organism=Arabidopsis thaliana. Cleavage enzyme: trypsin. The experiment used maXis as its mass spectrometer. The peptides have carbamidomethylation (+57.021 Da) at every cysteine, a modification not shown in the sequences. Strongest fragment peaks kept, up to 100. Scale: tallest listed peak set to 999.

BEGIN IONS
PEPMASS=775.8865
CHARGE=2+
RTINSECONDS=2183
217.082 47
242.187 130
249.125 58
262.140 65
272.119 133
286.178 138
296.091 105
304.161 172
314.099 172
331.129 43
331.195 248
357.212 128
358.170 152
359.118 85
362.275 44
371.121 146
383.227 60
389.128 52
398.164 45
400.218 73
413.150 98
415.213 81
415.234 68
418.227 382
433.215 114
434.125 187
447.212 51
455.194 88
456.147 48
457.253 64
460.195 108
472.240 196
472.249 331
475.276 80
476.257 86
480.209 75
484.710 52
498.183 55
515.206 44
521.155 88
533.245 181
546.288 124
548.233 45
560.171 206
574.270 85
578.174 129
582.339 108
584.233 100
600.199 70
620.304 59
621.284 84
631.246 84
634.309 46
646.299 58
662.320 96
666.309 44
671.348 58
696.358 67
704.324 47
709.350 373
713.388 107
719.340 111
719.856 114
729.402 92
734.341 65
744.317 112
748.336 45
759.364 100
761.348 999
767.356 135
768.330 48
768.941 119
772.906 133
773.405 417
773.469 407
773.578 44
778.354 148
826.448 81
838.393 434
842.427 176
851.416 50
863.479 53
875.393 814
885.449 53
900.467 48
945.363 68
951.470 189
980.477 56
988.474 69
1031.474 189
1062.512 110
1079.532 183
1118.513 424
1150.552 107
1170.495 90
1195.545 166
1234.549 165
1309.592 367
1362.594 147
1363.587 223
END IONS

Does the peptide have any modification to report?
The answer is no.

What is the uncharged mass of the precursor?
Mass (neutral) 1549.758 Da, computed as (m/z − 1.00728) × 2.

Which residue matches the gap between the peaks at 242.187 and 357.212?
Gap 115.025: aspartate (D), residue mass 115.027.

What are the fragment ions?
304.161,y(2) +ER
546.288,y(4) +LE
709.350,y(5) +Y
838.393,y(6) +E
951.470,y(7) +L
1079.532,y(8) +Q
1309.592,y(10) +DD
719.340,y(11) 2+ +K
242.187,b(2) +LK
357.212,b(3) +D
472.240,b(4) +D
713.388,b(6) +QL
842.427,b(7) +E
1062.512,y(8)-NH3
646.299,y(10)-H2O 2+
696.358,b(6)-NH3
988.474,b(8)-NH3
359.118,internal DDQ

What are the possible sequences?
- LKDDQLEYLEER, probability 99%